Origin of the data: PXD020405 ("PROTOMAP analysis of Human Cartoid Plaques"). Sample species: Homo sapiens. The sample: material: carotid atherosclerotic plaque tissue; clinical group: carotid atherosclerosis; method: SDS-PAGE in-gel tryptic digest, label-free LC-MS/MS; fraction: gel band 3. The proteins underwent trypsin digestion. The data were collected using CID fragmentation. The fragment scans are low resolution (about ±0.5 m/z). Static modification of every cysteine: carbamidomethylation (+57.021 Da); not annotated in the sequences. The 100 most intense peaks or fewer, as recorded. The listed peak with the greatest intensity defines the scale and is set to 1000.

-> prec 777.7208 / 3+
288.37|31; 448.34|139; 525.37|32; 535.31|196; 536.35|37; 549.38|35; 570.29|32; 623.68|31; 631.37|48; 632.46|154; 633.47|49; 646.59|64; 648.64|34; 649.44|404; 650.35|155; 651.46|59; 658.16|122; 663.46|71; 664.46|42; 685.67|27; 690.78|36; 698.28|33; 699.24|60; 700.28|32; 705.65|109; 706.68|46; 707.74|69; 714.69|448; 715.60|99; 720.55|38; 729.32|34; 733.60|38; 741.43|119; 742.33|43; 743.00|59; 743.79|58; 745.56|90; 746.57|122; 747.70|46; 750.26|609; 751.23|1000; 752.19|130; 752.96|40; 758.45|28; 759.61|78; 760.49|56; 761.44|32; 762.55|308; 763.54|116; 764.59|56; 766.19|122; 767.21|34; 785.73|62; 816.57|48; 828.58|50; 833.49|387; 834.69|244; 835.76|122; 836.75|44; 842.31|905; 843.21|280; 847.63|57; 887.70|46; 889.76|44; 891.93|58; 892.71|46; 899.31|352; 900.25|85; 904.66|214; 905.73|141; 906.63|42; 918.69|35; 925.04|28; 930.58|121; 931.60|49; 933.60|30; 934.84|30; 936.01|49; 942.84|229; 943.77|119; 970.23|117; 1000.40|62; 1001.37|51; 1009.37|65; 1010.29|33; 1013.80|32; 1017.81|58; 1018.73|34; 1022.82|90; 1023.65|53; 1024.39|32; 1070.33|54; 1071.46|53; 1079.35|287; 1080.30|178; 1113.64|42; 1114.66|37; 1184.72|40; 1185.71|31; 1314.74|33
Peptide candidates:
* D[Methyl]KAPGQLECETAIAALNSCLR (confidence 30%)
* DKAPGQLECE[Methyl]TAIAALNSCLR (confidence 25%)
* DKAPGQLE[Methyl]CETAIAALNSCLR (confidence 15%)
* DK[Methyl]APGQLECETAIAALNSCLR (confidence 10%)
Protein: Talin-1 (TLN1, Q9Y490) | Protein's organism: Homo sapiens
Assignments for the leading candidate:
| m/z | ion |
|---|---|
| 288.37 | y2 |
| 448.34 | y3 |
| 535.31 | y4 |
| 649.44 | y5 |
| 762.55 | y6 |
| 833.49 | y7 |
| 904.66 | y8 |
| 925.04 | y16++ |
| 1314.74 | b12 |
| 658.16 | b12++ |
| 714.69 | b13++ |
| 750.26 | b14++ |
| 842.31 | b16++ |
| 899.31 | b17++ |
| 942.84 | b18++ |
| 1022.82 | b19++ |
| 1079.35 | b20++ |
| 631.37 | y5-H2O |
| 632.46 | y5-NH3 |
| 745.56 | y6-NH3 |
| 705.65 | b13-H2O++ |
| 536.35 | y4 iso1 |
| 633.47 | y5-NH3 iso1 |
| 650.35 | y5 iso1 |
| 763.54 | y6 iso1 |
| 905.73 | y8 iso1 |